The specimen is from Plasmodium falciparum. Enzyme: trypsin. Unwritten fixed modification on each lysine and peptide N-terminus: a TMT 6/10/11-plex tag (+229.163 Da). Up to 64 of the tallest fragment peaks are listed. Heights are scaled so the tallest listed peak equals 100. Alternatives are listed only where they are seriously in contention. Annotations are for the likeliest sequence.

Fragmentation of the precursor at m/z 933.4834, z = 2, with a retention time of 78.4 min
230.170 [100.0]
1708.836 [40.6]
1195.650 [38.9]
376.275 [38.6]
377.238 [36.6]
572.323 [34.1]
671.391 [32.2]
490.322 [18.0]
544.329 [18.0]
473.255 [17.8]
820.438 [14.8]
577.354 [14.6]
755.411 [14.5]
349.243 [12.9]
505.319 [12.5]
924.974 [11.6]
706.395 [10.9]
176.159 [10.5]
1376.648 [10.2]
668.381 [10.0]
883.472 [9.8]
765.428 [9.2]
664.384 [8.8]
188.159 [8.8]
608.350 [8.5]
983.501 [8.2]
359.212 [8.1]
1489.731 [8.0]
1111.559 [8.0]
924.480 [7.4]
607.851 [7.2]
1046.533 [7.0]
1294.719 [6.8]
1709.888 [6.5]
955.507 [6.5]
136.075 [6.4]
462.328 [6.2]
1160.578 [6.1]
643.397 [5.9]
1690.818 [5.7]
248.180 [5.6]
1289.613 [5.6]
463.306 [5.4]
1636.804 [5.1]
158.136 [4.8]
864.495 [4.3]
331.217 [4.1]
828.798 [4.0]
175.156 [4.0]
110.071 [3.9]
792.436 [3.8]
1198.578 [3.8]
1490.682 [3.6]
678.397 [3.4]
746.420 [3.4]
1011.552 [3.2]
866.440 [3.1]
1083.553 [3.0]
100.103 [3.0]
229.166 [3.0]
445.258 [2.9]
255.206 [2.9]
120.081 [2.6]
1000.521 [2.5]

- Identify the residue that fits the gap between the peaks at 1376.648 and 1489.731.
  The observed gap, 113.083, agrees with the residue mass of leucine or isoleucine (L/I), 113.084.

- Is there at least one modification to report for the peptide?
  No modification to report.

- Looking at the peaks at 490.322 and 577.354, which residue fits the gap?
  The gap equals 87.032 and corresponds to serine (S), which has a residue mass of 87.032.

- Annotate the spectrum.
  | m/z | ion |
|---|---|
| 230.17 | cleaved tag |
| 376.28 | y1 |
| 377.24 | b1 |
| 490.32 | b2 |
| 820.44 | b5 |
| 577.35 | b3 |
| 755.41 | y4 |
| 349.24 | a1 |
| 505.32 | y2 |
| 924.97 | p-NH3^2+ |
| 706.40 | b4 |
| 1376.65 | y9 |
| 668.38 | y3 |
| 883.47 | y5 |
| 983.50 | b6 |
| 1489.73 | y10 |
| 1111.56 | b7 |
| 924.48 | p-H2O^2+ |
| 1046.53 | y6 |
| 955.51 | a6 |
| 136.08 | immonium Y |
| 462.33 | a2 |
| 1160.58 | y7 |
| 1289.61 | y8 |
| 678.40 | a4 |
| 866.44 | y5-NH3 |
| 120.08 | immonium F |

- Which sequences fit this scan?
  FLSENYQSYEK (very likely)

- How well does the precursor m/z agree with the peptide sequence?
  The m/z calculates to 933.4879, so the error is -4.8 ppm.

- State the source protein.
  Rhoptry-associated leucine zipper-like protein 1 (ralp1, A0A193PDH1), residues 333 to 343.